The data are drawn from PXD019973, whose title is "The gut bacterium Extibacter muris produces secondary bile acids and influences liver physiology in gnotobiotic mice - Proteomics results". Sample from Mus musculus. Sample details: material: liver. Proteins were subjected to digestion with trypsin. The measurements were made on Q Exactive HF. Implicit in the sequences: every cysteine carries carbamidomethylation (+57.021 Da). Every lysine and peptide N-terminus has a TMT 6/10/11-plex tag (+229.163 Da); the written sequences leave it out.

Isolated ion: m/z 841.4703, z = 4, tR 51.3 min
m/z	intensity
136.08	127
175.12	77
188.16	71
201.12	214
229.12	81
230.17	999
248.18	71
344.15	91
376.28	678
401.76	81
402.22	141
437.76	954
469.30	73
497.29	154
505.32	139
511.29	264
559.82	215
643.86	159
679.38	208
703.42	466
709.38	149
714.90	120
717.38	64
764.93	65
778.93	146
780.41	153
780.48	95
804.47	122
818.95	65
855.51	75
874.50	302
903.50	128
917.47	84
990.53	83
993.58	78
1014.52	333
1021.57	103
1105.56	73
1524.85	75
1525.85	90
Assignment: GDKDFPPAAAQVAHQKPHASMDK (prob. 99%)
Mods: only the fixed ones; Theoretical neutral mass: 3361.8377 Da; Mass error: +4.3 ppm; Backbone bonds with an ion: 14 of 22; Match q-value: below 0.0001; From protein: Death-associated protein 1 (Dap, Q91XC8); Protein's organism: Mus musculus
Peaks accounted for: y1 at 376.28 | y4 at 709.38 | y5 at 780.41 | y6 at 917.47 | y7 at 1014.52 | y10++ at 818.95 | b2 at 402.22 | b4 at 874.50 | b4++ at 437.76 | b5 at 1021.57 | b5++ at 511.29 | b6++ at 559.82 | b8++ at 643.86 | b9++ at 679.38 | b10++ at 714.90 | b11++ at 778.93 | a5 at 993.58 | tag ion at 230.17